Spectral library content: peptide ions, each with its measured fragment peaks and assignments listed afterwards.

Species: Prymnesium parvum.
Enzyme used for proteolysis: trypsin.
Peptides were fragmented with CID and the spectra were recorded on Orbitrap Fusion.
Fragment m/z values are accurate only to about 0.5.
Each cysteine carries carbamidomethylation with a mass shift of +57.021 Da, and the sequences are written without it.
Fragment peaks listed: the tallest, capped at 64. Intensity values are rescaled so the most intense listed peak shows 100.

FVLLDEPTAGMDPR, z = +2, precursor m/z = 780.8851
247.2: I = 16 [b2+]
272.1: I = 76 [y2+]
284.2: I = 13
303.1: I = 17
315.3: I = 15
342.3: I = 10 [b3-H2O+]
360.2: I = 29 [b3+]
451.2: I = 13
471.3: I = 10
473.3: I = 15 [b4+]
575.3: I = 34 [y5+]
588.3: I = 41 [b5+]
614.3: I = 13
627.3: I = 65
628.4: I = 67
629.3: I = 66
630.0: I = 21
638.1: I = 12
638.7: I = 17
657.8: I = 18 [y12++]
685.3: I = 14
688.4: I = 19
717.4: I = 48 [b6+]
736.2: I = 15
747.2: I = 12
748.4: I = 17
752.4: I = 12
762.4: I = 20
763.0: I = 53
768.3: I = 12
768.7: I = 15
769.1: I = 11
771.4: I = 97
771.8: I = 92 [p-H2O++]
844.4: I = 100 [y8+]
844.9: I = 11
857.5: I = 33
914.5: I = 16
915.6: I = 23 [b8+]
916.5: I = 11 [b8+ isotope]
931.4: I = 23
932.5: I = 39
933.5: I = 24
943.6: I = 15
956.5: I = 24 [y9-NH3+]
957.4: I = 13 [y9-NH3+ isotope]
973.4: I = 35 [y9+]
986.6: I = 27 [b9+]
1043.6: I = 13 [b10+]
1088.5: I = 70 [y10+]
1090.6: I = 11
1091.6: I = 13
1097.4: I = 14
1113.4: I = 11
1147.6: I = 33
1148.6: I = 44
1149.6: I = 14
1174.6: I = 22 [b11+]
1201.5: I = 24 [y11+]
1258.6: I = 12
1289.3: I = 21
1289.7: I = 46 [b12+]
1314.9: I = 15
1360.5: I = 14
Estimated probability: 0.99

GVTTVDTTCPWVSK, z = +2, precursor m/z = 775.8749
234.2: I = 17 [y2+]
323.2: I = 8
333.2: I = 10 [y3+]
341.2: I = 15 [b4-H2O+]
405.1: I = 4
422.2: I = 14
430.2: I = 5
440.2: I = 37 [b5-H2O+]
441.1: I = 6 [b5-H2O+ isotope]
444.1: I = 7
444.4: I = 5
458.2: I = 18 [b5+]
519.4: I = 4 [y4+]
543.2: I = 5
602.3: I = 5
616.4: I = 67 [y5+]
617.3: I = 15 [y5+ isotope]
656.3: I = 5 [b7-H2O+]
674.4: I = 9 [b7+]
683.4: I = 7
688.9: I = 5 [y12-H2O++]
697.3: I = 5
697.8: I = 16 [y12++]
698.3: I = 9
703.4: I = 5
710.3: I = 5
715.4: I = 6
723.9: I = 5
739.3: I = 10
748.4: I = 8
757.5: I = 23 [b8-H2O+]
757.9: I = 10
758.4: I = 37 [y6-H2O+]
759.3: I = 14
759.8: I = 6
763.9: I = 5
764.4: I = 4
766.9: I = 37 [p-H2O++]
767.4: I = 23
785.4: I = 5
877.5: I = 16 [y7+]
878.3: I = 6 [y7+ isotope]
903.4: I = 10
917.4: I = 18 [b9-H2O+]
918.4: I = 11 [b9-H2O+ isotope]
935.4: I = 15 [b9+]
936.4: I = 5 [b9+ isotope]
978.5: I = 19 [y8+]
979.6: I = 8 [y8+ isotope]
1010.9: I = 6
1054.5: I = 11
1075.5: I = 5 [y9-H2O+]
1076.5: I = 6 [y9-NH3+]
1093.5: I = 100 [y9+]
1094.5: I = 44 [y9+ isotope]
1192.6: I = 10 [y10+]
1200.5: I = 5 [b11-H2O+]
1218.6: I = 9 [b11+]
1293.7: I = 5 [y11+]
1299.6: I = 6 [b12-H2O+]
1317.6: I = 39 [b12+]
1318.1: I = 5
1318.6: I = 24
1404.7: I = 6 [b13+]
Estimated probability: 0.99